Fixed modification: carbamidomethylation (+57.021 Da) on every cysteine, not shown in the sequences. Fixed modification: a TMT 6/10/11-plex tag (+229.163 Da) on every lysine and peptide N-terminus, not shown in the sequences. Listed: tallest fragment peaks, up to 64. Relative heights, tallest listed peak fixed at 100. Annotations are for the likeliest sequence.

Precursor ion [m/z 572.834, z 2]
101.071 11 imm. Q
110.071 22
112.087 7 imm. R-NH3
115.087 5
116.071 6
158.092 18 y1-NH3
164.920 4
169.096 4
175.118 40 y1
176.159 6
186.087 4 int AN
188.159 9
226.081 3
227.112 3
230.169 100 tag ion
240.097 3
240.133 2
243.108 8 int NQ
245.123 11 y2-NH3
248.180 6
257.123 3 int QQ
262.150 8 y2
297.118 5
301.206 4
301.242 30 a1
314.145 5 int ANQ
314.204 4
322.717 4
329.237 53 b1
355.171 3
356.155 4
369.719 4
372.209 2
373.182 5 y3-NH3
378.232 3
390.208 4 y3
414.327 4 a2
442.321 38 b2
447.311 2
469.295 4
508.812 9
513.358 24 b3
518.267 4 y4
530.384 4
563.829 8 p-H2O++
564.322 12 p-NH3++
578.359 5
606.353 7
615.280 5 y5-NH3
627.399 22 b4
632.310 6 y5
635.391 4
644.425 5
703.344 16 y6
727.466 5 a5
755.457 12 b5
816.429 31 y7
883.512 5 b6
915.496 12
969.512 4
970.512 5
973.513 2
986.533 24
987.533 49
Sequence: VIANQQSR (99%)
Modifications: only the fixed ones
Theoretical neutral mass: 1143.6563 Da
Backbone bonds with an ion: 7 of 7
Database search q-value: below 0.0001
Precursor neutral mass: 1143.653 Da

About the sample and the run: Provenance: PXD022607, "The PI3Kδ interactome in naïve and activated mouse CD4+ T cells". Material from Mus musculus was analysed. Experimental condition: material: CD4+ T cell blasts; extract: streptavidin affinity purification; mixed: p110δ-AviTag vs control pull-down, unstimulated vs TCR-stimulated. Protease used: trypsin. The measurements used Q Exactive Plus as the mass spectrometer and HCD for fragmentation.